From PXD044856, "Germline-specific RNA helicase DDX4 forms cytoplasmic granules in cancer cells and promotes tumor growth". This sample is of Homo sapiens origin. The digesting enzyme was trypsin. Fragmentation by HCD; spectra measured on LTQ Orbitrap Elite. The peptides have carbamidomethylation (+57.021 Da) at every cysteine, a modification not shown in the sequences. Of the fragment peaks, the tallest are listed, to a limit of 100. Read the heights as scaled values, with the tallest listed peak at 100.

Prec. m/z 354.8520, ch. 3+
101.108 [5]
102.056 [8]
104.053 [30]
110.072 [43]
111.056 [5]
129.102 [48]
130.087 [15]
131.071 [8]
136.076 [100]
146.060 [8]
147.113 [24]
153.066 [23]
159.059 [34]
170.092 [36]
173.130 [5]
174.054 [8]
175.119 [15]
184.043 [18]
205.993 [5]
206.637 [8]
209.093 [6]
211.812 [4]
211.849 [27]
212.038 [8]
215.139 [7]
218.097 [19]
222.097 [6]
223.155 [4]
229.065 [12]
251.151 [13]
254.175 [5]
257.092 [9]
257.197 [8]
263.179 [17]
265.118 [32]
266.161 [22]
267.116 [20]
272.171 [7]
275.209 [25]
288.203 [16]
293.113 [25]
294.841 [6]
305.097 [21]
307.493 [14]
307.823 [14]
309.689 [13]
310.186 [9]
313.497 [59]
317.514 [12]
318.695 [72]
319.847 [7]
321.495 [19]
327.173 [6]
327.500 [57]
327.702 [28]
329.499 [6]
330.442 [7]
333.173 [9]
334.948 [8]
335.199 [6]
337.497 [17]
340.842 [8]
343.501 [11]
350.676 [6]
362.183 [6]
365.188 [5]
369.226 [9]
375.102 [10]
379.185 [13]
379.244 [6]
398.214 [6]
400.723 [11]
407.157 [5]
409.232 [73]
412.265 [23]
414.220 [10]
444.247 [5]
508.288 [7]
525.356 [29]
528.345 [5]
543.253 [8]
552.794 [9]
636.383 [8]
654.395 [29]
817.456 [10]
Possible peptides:
  NMYELHKK | 99%
PTMs: none; Theoretical neutral mass: 1061.5328 Da; Intensity explained: 53%; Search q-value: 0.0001; Species: Homo sapiens; Neutral mass: 1061.534 Da; Residues whose order the peaks leave open: N1-M2
Assignments: [(101.108, "imm K"), (102.056, "imm E"), (104.053, "imm M"), (110.072, "imm H"), (129.102, "y1-H2O"), (130.087, "y1-NH3"), (136.076, "imm Y"), (147.113, "y1"), (206.637, "y3++"), (218.097, "a2"), (223.155, "int LH-CO"), (229.065, "b2-NH3"), (251.151, "int LH"), (257.197, "y2-H2O"), (263.179, "y4++"), (265.118, "int YE-CO"), (266.161, "int HK"), (275.209, "y2"), (293.113, "int YE"), (318.695, "y5-H2O++"), (327.702, "y5++"), (379.244, "int LHK"), (400.723, "y6-NH3++"), (409.232, "y6++"), (412.265, "y3"), (508.288, "int ELHK"), (525.356, "y4"), (543.253, "int YELH"), (636.383, "y5-H2O"), (654.395, "y5"), (817.456, "y6")]